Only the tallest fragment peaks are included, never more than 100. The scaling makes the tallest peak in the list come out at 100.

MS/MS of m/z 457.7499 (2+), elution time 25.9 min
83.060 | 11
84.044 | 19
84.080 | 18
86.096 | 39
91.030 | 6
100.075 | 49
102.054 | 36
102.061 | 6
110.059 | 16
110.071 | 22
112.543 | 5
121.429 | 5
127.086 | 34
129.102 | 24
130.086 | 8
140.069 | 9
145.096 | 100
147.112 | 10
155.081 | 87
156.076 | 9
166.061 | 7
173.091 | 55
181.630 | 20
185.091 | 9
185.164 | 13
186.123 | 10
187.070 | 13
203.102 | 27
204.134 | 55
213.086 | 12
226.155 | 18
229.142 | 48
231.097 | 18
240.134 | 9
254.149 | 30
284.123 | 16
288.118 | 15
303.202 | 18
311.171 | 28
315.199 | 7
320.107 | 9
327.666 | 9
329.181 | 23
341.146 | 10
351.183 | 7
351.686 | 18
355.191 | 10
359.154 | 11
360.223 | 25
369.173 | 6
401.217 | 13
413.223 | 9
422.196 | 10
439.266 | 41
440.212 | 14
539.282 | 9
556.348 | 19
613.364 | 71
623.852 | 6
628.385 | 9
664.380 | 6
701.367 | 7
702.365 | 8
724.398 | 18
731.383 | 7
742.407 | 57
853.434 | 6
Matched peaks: y1 +K 147.112 | y2 +G 204.134 | y3 +V 303.202 | y4 +G 360.223 | y5^2 +P 229.142 | y6 +V 556.348 | y7 +G 613.364 | y8 +E 742.407 | b2 +AT 173.091 | b4 +EG 359.154 | y1-H2O 129.102 | y1-NH3 130.086 | y2-H2O 186.123 | y8-H2O 724.398 | y9-H2O^2 413.223 | b2-H2O 155.081 | b3-H2O 284.123 | b4-H2O 341.146 | b5-H2O 440.212 | a2 145.096 | int. EG 187.070 | int. TE-CO 203.102 | int. TE-H2O 213.086 | int. TE 231.097 | int. GVP 254.149 | int. TEG 288.118 | int. GVPG 311.171 | imm. E-H2O 84.044 | imm. K-NH3 84.080 | imm. E 102.054
Ranking:
* ATEGVPGVGK	secure
Modifications: none
Elemental formula: C39H67N11O14
Calculated mass: 913.4869 Da
Precursor error: -1.8 ppm
Intensity explained: 64%
Bonds covered: 8 of 9
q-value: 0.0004
Protein match: (thale cress) hypothetical protein (At1g64850, A0A178WGJ4)
Protein positions: 127-136
Species: Arabidopsis thaliana
Observed mass: 913.485 Da
Residues whose order the peaks leave open: A1-T2

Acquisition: Origin (species): Arabidopsis thaliana. Cleavage enzyme: trypsin. Instrument: Orbitrap Fusion (fragmentation by HCD).